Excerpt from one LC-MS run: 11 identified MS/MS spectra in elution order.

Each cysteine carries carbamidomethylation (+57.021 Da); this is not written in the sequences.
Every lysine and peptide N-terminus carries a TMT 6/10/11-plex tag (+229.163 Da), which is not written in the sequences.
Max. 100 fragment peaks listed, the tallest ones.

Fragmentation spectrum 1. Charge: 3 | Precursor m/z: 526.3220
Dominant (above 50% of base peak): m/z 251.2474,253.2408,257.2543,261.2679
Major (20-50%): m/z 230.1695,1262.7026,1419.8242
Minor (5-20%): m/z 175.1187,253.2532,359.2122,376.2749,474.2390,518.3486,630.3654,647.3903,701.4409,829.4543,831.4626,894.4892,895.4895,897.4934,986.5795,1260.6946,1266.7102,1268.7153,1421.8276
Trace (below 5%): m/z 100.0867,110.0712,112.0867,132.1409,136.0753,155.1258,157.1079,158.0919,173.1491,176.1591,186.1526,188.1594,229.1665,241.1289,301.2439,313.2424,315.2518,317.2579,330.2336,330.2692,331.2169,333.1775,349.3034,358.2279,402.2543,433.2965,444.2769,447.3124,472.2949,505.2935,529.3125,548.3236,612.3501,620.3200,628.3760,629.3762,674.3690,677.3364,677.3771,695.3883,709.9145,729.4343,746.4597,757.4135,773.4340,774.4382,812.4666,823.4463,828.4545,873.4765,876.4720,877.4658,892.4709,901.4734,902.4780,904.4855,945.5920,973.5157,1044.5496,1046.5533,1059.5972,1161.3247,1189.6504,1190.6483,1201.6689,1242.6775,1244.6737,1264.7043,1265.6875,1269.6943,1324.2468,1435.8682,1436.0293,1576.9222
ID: EDKVEAAK [probable]
Bond coverage: 7 of 7
Neutral mass: 1575.944 Da
Labelled peaks: [(376.27, "y1"), (447.31, "y2"), (518.35, "y3"), (647.39, "y4"), (746.46, "y5"), (359.21, "b1"), (474.24, "b2"), (1059.60, "b5"), (629.38, "y4-H2O"), (630.37, "y4-NH3"), (729.43, "y5-NH3"), (331.22, "a1"), (230.17, "whole tag")]

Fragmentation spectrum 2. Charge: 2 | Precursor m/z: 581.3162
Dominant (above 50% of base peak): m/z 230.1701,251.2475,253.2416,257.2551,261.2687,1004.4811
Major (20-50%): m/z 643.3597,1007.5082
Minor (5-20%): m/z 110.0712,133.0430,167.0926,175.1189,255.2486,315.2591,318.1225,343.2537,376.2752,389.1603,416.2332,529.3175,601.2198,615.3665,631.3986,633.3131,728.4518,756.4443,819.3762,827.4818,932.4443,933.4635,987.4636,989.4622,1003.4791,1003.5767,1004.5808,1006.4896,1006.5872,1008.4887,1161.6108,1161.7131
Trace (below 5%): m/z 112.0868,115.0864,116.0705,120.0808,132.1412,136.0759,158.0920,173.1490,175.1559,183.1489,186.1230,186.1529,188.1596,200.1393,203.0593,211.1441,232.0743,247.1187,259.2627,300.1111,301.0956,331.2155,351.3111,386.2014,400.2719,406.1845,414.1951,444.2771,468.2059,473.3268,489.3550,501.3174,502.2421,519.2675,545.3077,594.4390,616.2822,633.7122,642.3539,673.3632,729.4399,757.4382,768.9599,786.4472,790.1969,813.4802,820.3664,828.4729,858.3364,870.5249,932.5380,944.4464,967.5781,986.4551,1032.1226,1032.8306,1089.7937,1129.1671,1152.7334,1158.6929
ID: LGENIACR [confident]
Bond coverage: 7 of 7
Neutral mass: 1160.618 Da
Labelled peaks: [(175.12, "y1"), (406.18, "y3"), (519.27, "y4"), (633.31, "y5"), (819.38, "y7"), (343.25, "b1"), (400.27, "b2"), (529.32, "b3"), (643.36, "b4"), (756.44, "b5"), (827.48, "b6"), (158.09, "y1-NH3"), (318.12, "y2-NH3"), (389.16, "y3-NH3"), (502.24, "y4-NH3"), (616.28, "y5-NH3"), (315.26, "a1"), (501.32, "a3"), (615.37, "a4"), (728.45, "a5"), (112.09, "Imm-R-NH3"), (133.04, "Imm-C(cam)"), (230.17, "whole tag")]

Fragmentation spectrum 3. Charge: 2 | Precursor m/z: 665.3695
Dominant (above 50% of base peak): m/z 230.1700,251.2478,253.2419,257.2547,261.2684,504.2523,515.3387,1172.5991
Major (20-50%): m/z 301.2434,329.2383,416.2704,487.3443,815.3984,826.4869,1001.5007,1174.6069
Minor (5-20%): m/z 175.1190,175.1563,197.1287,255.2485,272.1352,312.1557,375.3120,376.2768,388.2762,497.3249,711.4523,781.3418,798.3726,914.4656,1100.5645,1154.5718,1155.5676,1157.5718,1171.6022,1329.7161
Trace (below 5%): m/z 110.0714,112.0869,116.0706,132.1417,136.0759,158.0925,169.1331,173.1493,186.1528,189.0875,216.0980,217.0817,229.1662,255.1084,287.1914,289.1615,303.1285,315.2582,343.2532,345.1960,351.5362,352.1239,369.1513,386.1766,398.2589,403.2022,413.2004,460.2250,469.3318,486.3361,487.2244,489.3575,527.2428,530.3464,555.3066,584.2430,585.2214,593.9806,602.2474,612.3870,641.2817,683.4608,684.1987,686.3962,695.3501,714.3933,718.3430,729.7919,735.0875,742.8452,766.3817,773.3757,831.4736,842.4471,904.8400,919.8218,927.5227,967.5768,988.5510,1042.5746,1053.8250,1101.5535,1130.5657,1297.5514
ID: VSVPVDTNNR [confident]
Bond coverage: 9 of 9
Neutral mass: 1328.724 Da
Labelled peaks: [(175.12, "y1"), (289.16, "y2"), (403.20, "y3"), (504.25, "y4"), (718.34, "y6"), (815.40, "y7"), (914.47, "y8"), (1001.50, "y9"), (329.24, "b1"), (416.27, "b2"), (515.34, "b3"), (612.39, "b4"), (711.45, "b5"), (826.49, "b6"), (158.09, "y1-NH3"), (272.14, "y2-NH3"), (386.18, "y3-NH3"), (487.22, "y4-NH3"), (602.25, "y5-NH3"), (798.37, "y7-NH3"), (398.26, "b2-H2O"), (497.32, "b3-H2O"), (301.24, "a1"), (388.28, "a2"), (487.34, "a3"), (683.46, "a5"), (312.16, "PVD internal"), (413.20, "PVDT internal"), (527.24, "PVDTN internal"), (112.09, "Imm-R-NH3"), (230.17, "whole tag")]

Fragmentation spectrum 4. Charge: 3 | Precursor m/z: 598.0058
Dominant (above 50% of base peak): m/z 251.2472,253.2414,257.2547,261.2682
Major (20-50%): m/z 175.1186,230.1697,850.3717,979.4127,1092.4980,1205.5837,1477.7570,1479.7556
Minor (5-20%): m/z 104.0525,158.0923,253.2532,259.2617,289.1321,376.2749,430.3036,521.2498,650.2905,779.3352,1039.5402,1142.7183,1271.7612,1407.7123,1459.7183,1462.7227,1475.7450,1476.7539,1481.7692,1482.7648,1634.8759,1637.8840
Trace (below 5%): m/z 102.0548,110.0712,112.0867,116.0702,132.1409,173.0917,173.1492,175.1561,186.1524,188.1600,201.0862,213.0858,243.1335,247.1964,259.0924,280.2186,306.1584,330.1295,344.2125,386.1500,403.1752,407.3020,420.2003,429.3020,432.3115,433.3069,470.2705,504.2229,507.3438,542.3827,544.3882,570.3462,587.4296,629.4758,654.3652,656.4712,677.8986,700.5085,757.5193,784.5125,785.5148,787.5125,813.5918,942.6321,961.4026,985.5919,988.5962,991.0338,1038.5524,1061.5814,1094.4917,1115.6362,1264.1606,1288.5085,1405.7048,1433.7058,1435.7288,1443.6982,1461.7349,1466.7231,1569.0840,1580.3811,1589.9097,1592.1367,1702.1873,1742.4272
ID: KLLEAEETNMR [confident]
Bond coverage: 10 of 10
Neutral mass: 1790.996 Da
Labelled peaks: [(175.12, "y1"), (306.16, "y2"), (420.20, "y3"), (521.25, "y4"), (650.29, "y5"), (779.34, "y6"), (850.37, "y7"), (979.41, "y8"), (1092.50, "y9"), (1205.58, "y10"), (587.43, "b1"), (700.51, "b2"), (813.59, "b3"), (407.30, "b3²⁺"), (942.63, "b4"), (507.34, "b5²⁺"), (1142.72, "b6"), (1271.76, "b7"), (158.09, "y1-NH3"), (289.13, "y2-NH3"), (403.18, "y3-NH3"), (504.22, "y4-NH3"), (961.40, "y8-H2O"), (677.90, "b8-H2O²⁺"), (330.13, "EAE internal"), (102.05, "Imm-E"), (104.05, "Imm-M"), (112.09, "Imm-R-NH3"), (230.17, "whole tag")]

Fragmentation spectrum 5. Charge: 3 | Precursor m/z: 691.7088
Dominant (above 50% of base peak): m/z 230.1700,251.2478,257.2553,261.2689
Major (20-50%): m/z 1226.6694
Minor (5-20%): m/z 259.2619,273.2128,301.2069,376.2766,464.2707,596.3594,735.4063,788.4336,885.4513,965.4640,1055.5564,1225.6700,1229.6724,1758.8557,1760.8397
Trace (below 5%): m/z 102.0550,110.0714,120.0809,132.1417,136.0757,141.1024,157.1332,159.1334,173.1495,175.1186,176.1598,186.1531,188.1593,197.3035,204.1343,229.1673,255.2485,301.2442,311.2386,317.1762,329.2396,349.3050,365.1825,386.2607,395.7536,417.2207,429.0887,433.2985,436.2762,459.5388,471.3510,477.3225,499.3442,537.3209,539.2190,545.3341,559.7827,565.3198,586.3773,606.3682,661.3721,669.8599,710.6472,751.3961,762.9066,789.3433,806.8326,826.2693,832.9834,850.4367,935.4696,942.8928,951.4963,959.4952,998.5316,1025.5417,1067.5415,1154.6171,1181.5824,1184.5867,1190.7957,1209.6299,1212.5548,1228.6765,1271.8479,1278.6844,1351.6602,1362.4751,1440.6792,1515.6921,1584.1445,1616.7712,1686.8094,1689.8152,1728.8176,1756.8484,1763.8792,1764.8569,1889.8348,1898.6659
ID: AYTWKDDEETK [probable]
Bond coverage: 10 of 10
Neutral mass: 2072.105 Da
Labelled peaks: [(376.28, "y1"), (477.32, "y2"), (606.37, "y3"), (735.41, "y4"), (850.44, "y5"), (965.46, "y6"), (301.21, "b1"), (464.27, "b2"), (565.32, "b3"), (751.40, "b4"), (669.86, "b7²⁺"), (273.21, "a1"), (436.28, "a2"), (537.32, "a3"), (102.06, "Imm-E"), (136.08, "Imm-Y"), (230.17, "whole tag")]

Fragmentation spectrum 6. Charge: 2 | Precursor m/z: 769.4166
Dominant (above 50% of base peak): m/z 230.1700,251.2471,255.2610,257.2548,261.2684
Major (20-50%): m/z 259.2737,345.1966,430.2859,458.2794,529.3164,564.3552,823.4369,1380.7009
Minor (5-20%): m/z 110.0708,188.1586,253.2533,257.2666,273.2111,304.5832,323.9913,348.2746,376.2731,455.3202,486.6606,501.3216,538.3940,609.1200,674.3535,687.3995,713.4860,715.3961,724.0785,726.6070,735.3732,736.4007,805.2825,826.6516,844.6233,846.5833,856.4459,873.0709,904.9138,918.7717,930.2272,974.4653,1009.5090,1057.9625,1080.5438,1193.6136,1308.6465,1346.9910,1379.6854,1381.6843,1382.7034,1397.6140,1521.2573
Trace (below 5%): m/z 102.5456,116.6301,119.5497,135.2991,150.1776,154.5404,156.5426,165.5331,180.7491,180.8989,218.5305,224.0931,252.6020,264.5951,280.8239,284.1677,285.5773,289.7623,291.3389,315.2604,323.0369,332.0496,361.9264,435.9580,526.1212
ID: DIAWSGDSTK [confident]
Bond coverage: 7 of 9
Neutral mass: 1536.819 Da
Labelled peaks: [(376.27, "y1"), (564.36, "y3"), (736.40, "y5"), (823.44, "y6"), (1009.51, "y7"), (1080.54, "y8"), (1193.61, "y9"), (345.20, "b1"), (458.28, "b2"), (529.32, "b3"), (715.40, "b4"), (974.47, "b7"), (430.29, "a2"), (501.32, "a3"), (687.40, "a4"), (230.17, "whole tag")]

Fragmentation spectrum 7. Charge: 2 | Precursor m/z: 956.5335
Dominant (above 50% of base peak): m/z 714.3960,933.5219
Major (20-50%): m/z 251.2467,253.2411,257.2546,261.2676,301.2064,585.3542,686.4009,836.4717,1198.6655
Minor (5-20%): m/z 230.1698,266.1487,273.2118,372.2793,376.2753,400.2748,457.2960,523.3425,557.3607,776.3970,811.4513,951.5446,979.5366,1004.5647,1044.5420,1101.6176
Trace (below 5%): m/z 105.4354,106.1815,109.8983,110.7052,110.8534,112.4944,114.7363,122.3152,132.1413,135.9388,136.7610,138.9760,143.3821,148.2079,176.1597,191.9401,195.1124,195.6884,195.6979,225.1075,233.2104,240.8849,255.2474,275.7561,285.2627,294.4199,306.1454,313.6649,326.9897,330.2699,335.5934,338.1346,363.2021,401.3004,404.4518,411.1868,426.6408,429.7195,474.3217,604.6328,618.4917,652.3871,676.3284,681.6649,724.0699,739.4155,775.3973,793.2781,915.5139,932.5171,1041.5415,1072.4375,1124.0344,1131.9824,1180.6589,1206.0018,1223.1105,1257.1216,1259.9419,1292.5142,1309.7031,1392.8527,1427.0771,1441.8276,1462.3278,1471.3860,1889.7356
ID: AVGQEPPAPPSEFK [confident]
Bond coverage: 13 of 13
Neutral mass: 1911.052 Da
Labelled peaks: [(376.28, "y1"), (523.34, "y2"), (652.39, "y3"), (739.42, "y4"), (836.47, "y5"), (933.52, "y6"), (1004.56, "y7"), (1101.62, "y8"), (1198.67, "y9"), (301.21, "b1"), (400.27, "b2"), (457.30, "b3"), (585.35, "b4"), (714.40, "b5"), (811.45, "b6"), (979.54, "b8"), (915.51, "y6-H2O"), (1180.66, "y9-H2O"), (1309.70, "y10-H2O"), (273.21, "a1"), (372.28, "a2"), (557.36, "a4"), (686.40, "a5"), (951.54, "a8"), (195.11, "PP internal"), (266.15, "PPA internal"), (363.20, "PPAP internal"), (411.19, "PPSE internal"), (230.17, "whole tag")]

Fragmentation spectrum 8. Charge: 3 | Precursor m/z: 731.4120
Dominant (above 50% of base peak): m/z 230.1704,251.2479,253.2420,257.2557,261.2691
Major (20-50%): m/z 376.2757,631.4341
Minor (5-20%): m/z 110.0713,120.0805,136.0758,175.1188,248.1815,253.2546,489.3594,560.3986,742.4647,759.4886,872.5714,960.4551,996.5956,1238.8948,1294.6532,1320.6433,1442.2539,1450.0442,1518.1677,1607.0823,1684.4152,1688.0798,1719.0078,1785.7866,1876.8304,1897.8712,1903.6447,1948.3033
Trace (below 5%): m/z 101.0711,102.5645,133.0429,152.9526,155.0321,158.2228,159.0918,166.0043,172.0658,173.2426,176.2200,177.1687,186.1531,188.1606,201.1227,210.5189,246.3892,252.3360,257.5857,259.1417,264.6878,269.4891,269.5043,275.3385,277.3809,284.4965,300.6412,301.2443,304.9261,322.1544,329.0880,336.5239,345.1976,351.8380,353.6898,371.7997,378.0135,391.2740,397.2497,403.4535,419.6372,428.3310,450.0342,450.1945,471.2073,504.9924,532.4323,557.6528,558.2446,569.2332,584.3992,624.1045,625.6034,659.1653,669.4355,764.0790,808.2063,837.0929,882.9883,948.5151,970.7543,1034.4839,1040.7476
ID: DKMDNEELQAALK [probable]
Bond coverage: 8 of 12
Neutral mass: 2191.214 Da
Labelled peaks: [(376.28, "y1"), (489.36, "y2"), (560.40, "y3"), (631.43, "y4"), (759.49, "y5"), (872.57, "y6"), (345.20, "b1"), (948.52, "b4"), (1320.64, "b7"), (742.46, "y5-NH3"), (101.07, "Imm-Q"), (230.17, "whole tag")]

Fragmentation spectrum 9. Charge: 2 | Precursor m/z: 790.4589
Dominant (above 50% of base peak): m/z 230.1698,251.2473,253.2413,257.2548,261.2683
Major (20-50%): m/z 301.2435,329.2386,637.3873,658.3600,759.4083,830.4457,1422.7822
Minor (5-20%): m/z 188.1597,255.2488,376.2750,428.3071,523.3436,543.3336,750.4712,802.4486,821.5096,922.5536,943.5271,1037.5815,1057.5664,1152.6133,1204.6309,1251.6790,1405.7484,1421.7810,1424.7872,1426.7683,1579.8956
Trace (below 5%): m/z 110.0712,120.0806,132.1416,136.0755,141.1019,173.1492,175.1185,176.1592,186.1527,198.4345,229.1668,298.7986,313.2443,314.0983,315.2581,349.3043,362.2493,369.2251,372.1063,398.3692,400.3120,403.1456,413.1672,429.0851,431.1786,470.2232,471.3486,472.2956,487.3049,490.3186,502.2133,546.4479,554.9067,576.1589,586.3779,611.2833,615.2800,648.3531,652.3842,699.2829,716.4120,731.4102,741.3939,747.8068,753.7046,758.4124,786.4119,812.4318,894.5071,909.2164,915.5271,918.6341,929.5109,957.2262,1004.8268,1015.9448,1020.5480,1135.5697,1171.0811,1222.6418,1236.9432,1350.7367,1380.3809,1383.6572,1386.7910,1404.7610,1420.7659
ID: VVDDTAINFK [confident]
Bond coverage: 9 of 9
Neutral mass: 1578.903 Da
Labelled peaks: [(376.28, "y1"), (523.34, "y2"), (637.39, "y3"), (750.47, "y4"), (821.51, "y5"), (922.55, "y6"), (1037.58, "y7"), (1152.61, "y8"), (1251.68, "y9"), (329.24, "b1"), (428.31, "b2"), (543.33, "b3"), (658.36, "b4"), (759.41, "b5"), (830.45, "b6"), (943.53, "b7"), (1057.57, "b8"), (1204.63, "b9"), (1020.55, "y7-NH3"), (741.39, "b5-H2O"), (812.43, "b6-H2O"), (301.24, "a1"), (400.31, "a2"), (731.41, "a5"), (802.45, "a6"), (403.15, "DDTA internal"), (431.18, "VDDT internal"), (120.08, "Imm-F"), (230.17, "whole tag")]

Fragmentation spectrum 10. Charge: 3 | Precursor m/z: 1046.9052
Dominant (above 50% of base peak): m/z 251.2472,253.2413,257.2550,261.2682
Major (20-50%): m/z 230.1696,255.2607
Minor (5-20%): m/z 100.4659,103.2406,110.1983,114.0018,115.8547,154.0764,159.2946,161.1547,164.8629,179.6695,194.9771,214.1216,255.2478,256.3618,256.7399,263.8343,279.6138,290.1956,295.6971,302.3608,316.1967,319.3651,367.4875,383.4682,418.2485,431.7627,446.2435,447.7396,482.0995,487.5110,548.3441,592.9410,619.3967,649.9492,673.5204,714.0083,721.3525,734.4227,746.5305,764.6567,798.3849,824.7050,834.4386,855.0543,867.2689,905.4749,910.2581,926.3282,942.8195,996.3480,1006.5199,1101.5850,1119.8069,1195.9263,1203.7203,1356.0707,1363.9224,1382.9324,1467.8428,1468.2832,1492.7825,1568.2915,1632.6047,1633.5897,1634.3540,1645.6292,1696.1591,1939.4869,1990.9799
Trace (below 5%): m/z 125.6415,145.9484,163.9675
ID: SETSSLATLANKEVEDASLDSGVK [probable]
Bond coverage: 7 of 23
Neutral mass: 3137.694 Da
Labelled peaks: [(619.40, "y4"), (734.42, "y5"), (446.24, "b2"), (721.35, "b5"), (834.44, "b6"), (905.47, "b7"), (1006.52, "b8"), (418.25, "a2"), (230.17, "whole tag")]

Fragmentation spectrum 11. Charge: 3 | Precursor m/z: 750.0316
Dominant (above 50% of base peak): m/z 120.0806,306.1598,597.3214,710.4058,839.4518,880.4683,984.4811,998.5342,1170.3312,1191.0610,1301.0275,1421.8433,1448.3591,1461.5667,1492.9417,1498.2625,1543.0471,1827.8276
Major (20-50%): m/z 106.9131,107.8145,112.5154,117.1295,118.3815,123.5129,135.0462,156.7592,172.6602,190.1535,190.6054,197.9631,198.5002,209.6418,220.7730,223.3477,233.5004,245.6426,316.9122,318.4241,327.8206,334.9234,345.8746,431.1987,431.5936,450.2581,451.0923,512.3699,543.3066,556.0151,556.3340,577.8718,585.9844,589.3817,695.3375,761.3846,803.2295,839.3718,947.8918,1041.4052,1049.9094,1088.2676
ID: GYFIEPTVFSDVNEDMR [probable]
Bond coverage: 5 of 16
Neutral mass: 2247.073 Da
Labelled peaks: [(306.16, "y2"), (450.26, "b2"), (597.32, "b3"), (710.41, "b4"), (839.45, "b5"), (120.08, "Imm-F")]

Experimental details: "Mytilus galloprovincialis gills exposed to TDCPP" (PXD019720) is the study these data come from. Taxon: Mytilus galloprovincialis. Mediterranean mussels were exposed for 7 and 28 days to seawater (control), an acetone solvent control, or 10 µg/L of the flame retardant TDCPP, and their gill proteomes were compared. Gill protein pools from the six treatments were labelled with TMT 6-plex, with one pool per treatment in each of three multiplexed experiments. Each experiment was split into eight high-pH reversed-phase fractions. enzyme=trypsin. Instrument | LTQ Orbitrap Elite.